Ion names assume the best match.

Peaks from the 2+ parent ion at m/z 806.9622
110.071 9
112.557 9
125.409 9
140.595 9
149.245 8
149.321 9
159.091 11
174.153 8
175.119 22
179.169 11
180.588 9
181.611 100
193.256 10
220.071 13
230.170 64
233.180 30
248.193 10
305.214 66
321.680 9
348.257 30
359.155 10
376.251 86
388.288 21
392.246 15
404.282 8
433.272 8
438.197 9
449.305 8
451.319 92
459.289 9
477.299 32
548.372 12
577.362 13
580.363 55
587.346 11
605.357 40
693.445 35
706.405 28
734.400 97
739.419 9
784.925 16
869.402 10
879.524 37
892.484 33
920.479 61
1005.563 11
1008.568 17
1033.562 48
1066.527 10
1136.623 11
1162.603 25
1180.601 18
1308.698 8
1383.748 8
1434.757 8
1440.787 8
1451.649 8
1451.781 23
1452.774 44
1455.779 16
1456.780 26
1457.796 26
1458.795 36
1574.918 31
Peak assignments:
| m/z | ion |
|---|---|
| 451.32 | y1+ |
| 580.36 | y2+ |
| 693.45 | y3+ |
| 879.52 | y4+ |
| 1008.57 | y5+ |
| 1136.62 | y6+ |
| 376.25 | b1+ |
| 477.30 | b2+ |
| 605.36 | b3+ |
| 734.40 | b4+ |
| 920.48 | b5+ |
| 1033.56 | b6+ |
| 1162.60 | b7+ |
| 459.29 | b2-H2O+ |
| 587.35 | b3-H2O+ |
| 348.26 | a1+ |
| 449.31 | a2+ |
| 577.36 | a3+ |
| 706.41 | a4+ |
| 892.48 | a5+ |
| 1005.56 | a6+ |
| 359.16 | internal-TQE |
| 159.09 | immonium W |
| 305.21 | tag ion |
Plausible peptides:
1. [TMTpro]-ATQEWLEK[TMTpro] | 99%
PTMs: a TMTpro tag on the N-terminus and a TMTpro tag on K8 | Formula: C61[13C]14H119N13[15N]4O21 | Theoretical neutral mass: 1611.9118 Da | Explained intensity: 55% | Bond coverage: 7 of 7 | Protein's organism: Homo sapiens | Measured neutral mass: 1611.910 Da

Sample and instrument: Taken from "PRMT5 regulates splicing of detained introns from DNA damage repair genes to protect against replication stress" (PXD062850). Sampled organism(s): Homo sapiens. The digesting enzyme was trypsin. Instrument = Orbitrap Eclipse; fragmentation = HCD.